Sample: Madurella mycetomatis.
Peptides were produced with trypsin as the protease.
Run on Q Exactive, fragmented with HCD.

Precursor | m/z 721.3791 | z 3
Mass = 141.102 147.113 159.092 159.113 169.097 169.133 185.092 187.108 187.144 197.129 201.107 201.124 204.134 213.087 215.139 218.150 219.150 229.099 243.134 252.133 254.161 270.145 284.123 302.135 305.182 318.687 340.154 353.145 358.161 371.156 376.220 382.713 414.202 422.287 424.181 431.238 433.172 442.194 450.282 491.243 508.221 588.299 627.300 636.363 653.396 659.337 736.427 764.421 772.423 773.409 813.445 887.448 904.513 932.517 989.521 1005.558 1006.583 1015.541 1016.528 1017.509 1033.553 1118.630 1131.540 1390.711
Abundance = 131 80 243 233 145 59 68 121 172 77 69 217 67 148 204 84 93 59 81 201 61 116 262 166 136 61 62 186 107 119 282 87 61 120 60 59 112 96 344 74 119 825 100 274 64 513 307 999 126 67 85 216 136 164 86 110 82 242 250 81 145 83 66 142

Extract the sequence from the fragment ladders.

The neutral mass is 2161.115 Da for the 3+ precursor at m/z 721.3791.

The y series is read from the C-terminus and starts from water plus a proton (19.018):
y1 147.113: +128.095 = K
y2 218.150: +71.037 = A
y3 305.182: +87.032 = S
y4 376.220: +71.038 = A
y5 491.243: +115.023 = D
y6 588.299: +97.056 = P
y7 659.337: +71.038 = A
y8 772.423: +113.086 = L/I
y9 887.448: +115.025 = D
What remains between the final y ion and the whole peptide (MH+)? 1274.67 = residues left unassigned

b series, reading in from the N-terminus, initial value a proton (1.007):
b2 254.161: +253.154 = a gap that could be P + R
b4 450.282: +196.121 = a gap that could be P + V
b5 636.363: +186.081 = W
b6 764.421: +128.058 = Q
b8 932.517: +168.096 = a gap that could be A + P
b9 1033.553: +101.036 = T
b 1390.711: +357.158 = residues left unassigned

Joining the ladders at b 1033.553 and y 887.448: 242.13 = a gap that could be E + L/I, or K + N

Reading, N- to C-terminus: <gap 253.154><gap 196.121>WQ<gap 168.096>T<gap 242.13>DLAPDASAK (unresolved stretches are given as masses). Each L may be isoleucine.

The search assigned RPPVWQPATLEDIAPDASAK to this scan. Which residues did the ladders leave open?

Gap 253.154 -> RP (253.154)
Gap 196.121 -> PV (196.121)
Gap 168.096 -> PA (168.090)
Gap 242.13 -> LE (242.127)
Its calculated mass is 2161.117 Da, and the precursor gives 2161.115.

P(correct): 0.99
Fragment annotation: y1 147.113, y2 218.150, y3 305.182, y4 376.220, y5 491.243, y6 588.299, y7 659.337, y8 772.423, y9 887.448, b2 254.161, b4 450.282, b5 636.363, b5++ 318.687, b6 764.421, b6++ 382.713, b7++ 431.238, b8 932.517, b9 1033.553, b12 1390.711, y2-NH3 201.124, b9-H2O 1015.541, b9-NH3 1016.528, a4 422.287, a6 736.427, a8 904.513, a9 1005.558, PA-CO internal 141.102, PA internal 169.097, PV-CO internal 169.133, PD-CO internal 185.092, TL-CO internal 187.144, PV internal 197.129, PD internal 213.087, TL internal 215.139, LE internal 243.134, PAT-H2O internal 252.133, PAT internal 270.145, APD internal 284.123, LED internal 358.161, PDAS internal 371.156, PDASA internal 442.194, PATLED internal 627.300, imm W 159.092